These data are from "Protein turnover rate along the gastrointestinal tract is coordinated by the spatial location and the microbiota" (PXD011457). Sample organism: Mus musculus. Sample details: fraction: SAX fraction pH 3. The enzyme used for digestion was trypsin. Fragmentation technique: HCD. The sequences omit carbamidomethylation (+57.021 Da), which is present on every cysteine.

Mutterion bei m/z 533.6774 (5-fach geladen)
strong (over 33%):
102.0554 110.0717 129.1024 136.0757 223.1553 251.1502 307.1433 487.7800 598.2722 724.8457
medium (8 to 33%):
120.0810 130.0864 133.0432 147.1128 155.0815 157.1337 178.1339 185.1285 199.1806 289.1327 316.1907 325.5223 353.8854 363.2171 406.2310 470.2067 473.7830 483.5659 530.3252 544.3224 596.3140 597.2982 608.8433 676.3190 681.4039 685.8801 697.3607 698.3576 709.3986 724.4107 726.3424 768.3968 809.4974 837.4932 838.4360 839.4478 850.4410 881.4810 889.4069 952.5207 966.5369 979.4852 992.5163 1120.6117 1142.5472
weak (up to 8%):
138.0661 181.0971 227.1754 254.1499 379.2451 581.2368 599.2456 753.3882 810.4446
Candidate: HLKPGDRVAIEPGVPREVDEYCK (near certain)
Modifications: only the fixed ones | Molecular formula: C116H186N34O36S | Calculated monoisotopic mass: 2663.3490 Da | Precursor mass error: +0.6 ppm | Backbone bonds with an ion: 12 of 22 | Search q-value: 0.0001 | Taxon: Mus musculus
Peak assignments: 102.0554 Imm-E; 110.0717 Imm-H; 129.1024 y1-H2O; 130.0864 y1-NH3; 133.0432 Imm-C(cam); 136.0757 Imm-Y; 147.1128 y1; 155.0815 int(PG); 157.1337 int(AI-CO); 185.1285 int(AI); 223.1553 a2; 251.1502 b2; 254.1499 int(PGV); 289.1327 y2-H2O; 307.1433 y2; 325.5223 b9+++; 363.2171 b10+++; 379.2451 b3; 406.2310 b11+++; 470.2067 y3; 483.5659 y12+++; 487.7800 b9++; 544.3224 b10++; 581.2368 y4-H2O; 596.3140 int(PGDRVA); 597.2982 int(PREVD); 598.2722 y9++; 599.2456 y4; 608.8433 b11++; 676.3190 y11++; 685.8801 b13++; 724.8457 y12++; 726.3424 int(PREVDE)